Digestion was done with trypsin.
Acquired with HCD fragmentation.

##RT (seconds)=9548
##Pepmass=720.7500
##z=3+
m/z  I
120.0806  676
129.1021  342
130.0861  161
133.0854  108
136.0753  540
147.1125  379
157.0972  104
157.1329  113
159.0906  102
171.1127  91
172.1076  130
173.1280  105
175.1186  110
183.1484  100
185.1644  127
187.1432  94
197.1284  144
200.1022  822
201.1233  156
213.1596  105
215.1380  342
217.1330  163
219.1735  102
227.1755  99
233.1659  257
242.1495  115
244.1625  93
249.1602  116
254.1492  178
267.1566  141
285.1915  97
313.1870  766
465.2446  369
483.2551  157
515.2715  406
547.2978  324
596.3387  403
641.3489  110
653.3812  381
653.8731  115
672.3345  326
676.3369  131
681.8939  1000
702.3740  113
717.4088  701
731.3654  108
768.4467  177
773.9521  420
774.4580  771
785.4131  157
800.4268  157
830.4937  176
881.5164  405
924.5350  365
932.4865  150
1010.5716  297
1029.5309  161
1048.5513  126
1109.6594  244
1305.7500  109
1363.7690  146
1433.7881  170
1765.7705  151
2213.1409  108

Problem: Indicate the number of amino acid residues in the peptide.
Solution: A total of 20 residues.

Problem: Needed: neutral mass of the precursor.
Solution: 2159.228 Da, the result of (m/z minus 1.00728) times 3.

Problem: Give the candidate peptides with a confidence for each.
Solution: (+43.01)-GVLSTLIAGPVVEISHQLRK, confident, 99%

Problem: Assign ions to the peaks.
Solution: 147.11 (y1); 768.45 (y6); 881.52 (y7); 1010.57 (y8); 1305.75 (y11); 653.38 (y11^2+); 681.89 (y12^2+); 717.41 (y13^2+); 773.95 (y14^2+); 830.49 (y15^2+); 924.54 (y17^2+); 200.10 (b2); 313.19 (b3); 129.10 (y1-H2O); 130.09 (y1-NH3); 483.26 (b5-H2O); 596.34 (b6-H2O); 172.11 (a2); 285.19 (a3); 173.13 (int(LS-CO)); 185.16 (int(VL-CO)); 187.14 (int(TL-CO)); 197.13 (int(PV)); 201.12 (int(LS)); 213.16 (int(VL)); 215.14 (int(TL)); 227.18 (int(LI)); 242.15 (int(QL)); 254.15 (int(GPV)); 774.46 (y14^2+ isotope)

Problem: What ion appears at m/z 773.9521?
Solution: The ion observed at m/z 773.9521 is y14^2+. It represents the last 14 residues (IAGPVVEISHQLRK), charge 2+.

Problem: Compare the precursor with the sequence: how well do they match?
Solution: From the calculated m/z, 720.7548, an error of -6.7 ppm follows.

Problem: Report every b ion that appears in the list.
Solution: b2 and b3.

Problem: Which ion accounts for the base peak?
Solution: Assignment for m/z 681.8939: y12^2+, i.e. the last 12 residues (GPVVEISHQLRK), charge 2+.